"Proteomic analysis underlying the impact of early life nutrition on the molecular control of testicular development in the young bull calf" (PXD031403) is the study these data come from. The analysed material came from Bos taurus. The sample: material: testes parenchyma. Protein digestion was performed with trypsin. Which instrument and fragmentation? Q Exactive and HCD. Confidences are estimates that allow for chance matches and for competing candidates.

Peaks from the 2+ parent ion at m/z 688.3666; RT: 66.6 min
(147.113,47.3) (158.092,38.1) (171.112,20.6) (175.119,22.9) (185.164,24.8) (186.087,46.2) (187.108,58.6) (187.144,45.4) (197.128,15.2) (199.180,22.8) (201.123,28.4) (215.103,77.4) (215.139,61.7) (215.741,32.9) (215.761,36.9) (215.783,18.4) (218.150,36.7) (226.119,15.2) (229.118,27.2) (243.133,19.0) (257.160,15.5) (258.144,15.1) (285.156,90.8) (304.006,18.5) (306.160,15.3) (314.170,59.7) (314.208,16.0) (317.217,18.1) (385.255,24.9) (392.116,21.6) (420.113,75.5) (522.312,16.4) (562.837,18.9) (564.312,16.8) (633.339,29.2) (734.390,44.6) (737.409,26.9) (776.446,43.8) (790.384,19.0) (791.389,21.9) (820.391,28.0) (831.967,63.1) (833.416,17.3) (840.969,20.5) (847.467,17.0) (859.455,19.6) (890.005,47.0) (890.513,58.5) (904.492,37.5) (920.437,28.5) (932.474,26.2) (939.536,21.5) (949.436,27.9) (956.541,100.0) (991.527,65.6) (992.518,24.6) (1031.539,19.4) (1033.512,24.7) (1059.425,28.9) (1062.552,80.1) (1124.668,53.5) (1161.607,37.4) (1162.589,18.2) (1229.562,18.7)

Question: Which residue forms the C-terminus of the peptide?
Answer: Residue: lysine (K).

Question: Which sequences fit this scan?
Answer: {"DVVASGLTGAMGVAK": "very strong"}

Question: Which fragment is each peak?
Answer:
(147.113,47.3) [y1] (158.092,38.1) [none] (171.112,20.6) [none] (175.119,22.9) [none] (185.164,24.8) [none] (186.087,46.2) [none] (187.108,58.6) [a2] (187.144,45.4) [none] (197.128,15.2) [none] (199.180,22.8) [none] (201.123,28.4) [y2-NH3] (215.103,77.4) [b2] (215.139,61.7) [none] (215.741,32.9) [none] (215.761,36.9) [none] (215.783,18.4) [none] (218.150,36.7) [y2] (226.119,15.2) [none] (229.118,27.2) [none] (243.133,19.0) [none] (257.160,15.5) [none] (258.144,15.1) [int(VAS)] (285.156,90.8) [none] (304.006,18.5) [none] (306.160,15.3) [none] (314.170,59.7) [b3] (314.208,16.0) [none] (317.217,18.1) [y3] (385.255,24.9) [none] (392.116,21.6) [none] (420.113,75.5) [none] (522.312,16.4) [none] (562.837,18.9) [none] (564.312,16.8) [none] (633.339,29.2) [y7] (734.390,44.6) [y8] (737.409,26.9) [none] (776.446,43.8) [none] (790.384,19.0) [none] (791.389,21.9) [none] (820.391,28.0) [none] (831.967,63.1) [none] (833.416,17.3) [none] (840.969,20.5) [none] (847.467,17.0) [y9] (859.455,19.6) [none] (890.005,47.0) [none] (890.513,58.5) [none] (904.492,37.5) [y10] (920.437,28.5) [none] (932.474,26.2) [none] (939.536,21.5) [none] (949.436,27.9) [none] (956.541,100.0) [none] (991.527,65.6) [y11] (992.518,24.6) [none] (1031.539,19.4) [none] (1033.512,24.7) [none] (1059.425,28.9) [none] (1062.552,80.1) [y12] (1124.668,53.5) [none] (1161.607,37.4) [y13] (1162.589,18.2) [none] (1229.562,18.7) [none]